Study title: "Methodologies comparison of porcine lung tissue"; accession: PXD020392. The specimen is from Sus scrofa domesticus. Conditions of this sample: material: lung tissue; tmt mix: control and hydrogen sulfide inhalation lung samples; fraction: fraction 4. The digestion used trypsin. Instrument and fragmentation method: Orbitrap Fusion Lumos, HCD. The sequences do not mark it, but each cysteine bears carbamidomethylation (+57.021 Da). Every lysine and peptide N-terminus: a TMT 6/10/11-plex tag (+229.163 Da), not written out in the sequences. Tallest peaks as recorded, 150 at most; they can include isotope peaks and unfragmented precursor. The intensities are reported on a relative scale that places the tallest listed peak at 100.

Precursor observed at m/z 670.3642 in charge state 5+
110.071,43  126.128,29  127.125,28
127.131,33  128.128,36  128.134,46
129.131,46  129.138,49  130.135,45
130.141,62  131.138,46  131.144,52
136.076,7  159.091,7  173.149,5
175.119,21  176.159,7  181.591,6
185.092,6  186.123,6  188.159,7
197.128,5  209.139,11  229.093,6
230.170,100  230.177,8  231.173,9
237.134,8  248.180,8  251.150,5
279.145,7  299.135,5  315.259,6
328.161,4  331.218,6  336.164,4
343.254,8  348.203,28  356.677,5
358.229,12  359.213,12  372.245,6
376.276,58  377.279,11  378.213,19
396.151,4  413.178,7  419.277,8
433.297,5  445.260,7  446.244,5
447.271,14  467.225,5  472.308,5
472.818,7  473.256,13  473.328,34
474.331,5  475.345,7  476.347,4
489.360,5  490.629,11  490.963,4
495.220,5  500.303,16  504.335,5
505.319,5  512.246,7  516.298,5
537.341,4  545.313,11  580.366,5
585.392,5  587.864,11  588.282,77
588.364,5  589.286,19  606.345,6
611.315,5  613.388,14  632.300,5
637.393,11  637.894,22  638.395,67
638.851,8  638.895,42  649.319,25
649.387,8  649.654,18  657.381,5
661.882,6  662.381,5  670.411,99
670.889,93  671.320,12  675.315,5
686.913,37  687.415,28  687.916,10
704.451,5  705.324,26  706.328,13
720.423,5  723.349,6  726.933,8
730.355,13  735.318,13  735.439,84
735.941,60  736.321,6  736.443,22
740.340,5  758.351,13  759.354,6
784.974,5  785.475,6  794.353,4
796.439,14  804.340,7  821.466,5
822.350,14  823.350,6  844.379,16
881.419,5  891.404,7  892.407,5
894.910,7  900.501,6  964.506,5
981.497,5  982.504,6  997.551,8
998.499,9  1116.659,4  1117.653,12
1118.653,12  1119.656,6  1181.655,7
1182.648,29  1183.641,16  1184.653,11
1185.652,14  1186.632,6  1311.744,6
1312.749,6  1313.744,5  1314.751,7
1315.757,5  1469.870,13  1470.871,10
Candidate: ENDM(ox)SPSNNVVPIHVPPTTENKPK, probability 99%
PTMs: oxidation on M4
Molecular formula: C137[13C]12H242N35[15N]3O46S
Calculated mass: 3346.7800 Da
Bond coverage: 13 of 23
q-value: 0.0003
Protein match: Ras-related protein Rab-11A (RAB11A, Q52NJ1)
Residues: 186-209
Protein's organism: Sus scrofa
Neutral mass: 3346.785 Da
Order taken from the database: P6-H14, P17-T18, N21-K22
Labelled peaks:
110.071  imm. H
126.128  reporter
127.125  reporter
127.131  reporter
128.128  reporter
128.134  reporter
129.131  reporter
129.138  reporter
130.135  reporter
130.141  reporter
131.138  reporter
131.144  reporter
230.170  whole tag
231.173  whole tag isotope
299.135  int PSN
328.161  int NNV
331.218  a1
348.203  int PIH
359.213  b1
376.276  y1
377.279  y1 isotope
413.178  int PSNN
445.260  a2
447.271  int VPIH
472.818  y4 2+
473.256  b2
473.328  y2
474.331  y2 isotope
490.629  y9 3+
490.963  y9 3+ isotope
512.246  int PSNNV
537.341  y5 2+
587.864  y6 2+
588.282  b3
588.364  y6 2+ isotope
589.286  b3 isotope
611.315  int PSNNVV
671.320  b4-CH4SO
686.913  y8 2+
687.415  y8 2+ isotope
687.916  y8 2+ 2nd isotope
726.933  y9-NH3 2+
735.318  b4
735.439  y9 2+
735.941  y9 2+ isotope
736.321  b4 isotope
736.443  y9 2+ 2nd isotope
758.351  b5-CH4SO
759.354  b5-CH4SO isotope
784.974  y10 2+
785.475  y10 2+ isotope
794.353  a5
804.340  b5-H2O
822.350  b5
823.350  b5 isotope
881.419  b14-H2O 2+
900.501  int PTTENK
1469.870  y9
1470.871  y9 isotope
Likely interfering peptide: SESGDWHCTASWK/3 at m/z 670.33, with b2 446.244, y3 649.387, b5 705.324, y4 720.423, y5 821.466, b6 891.404, y6 981.497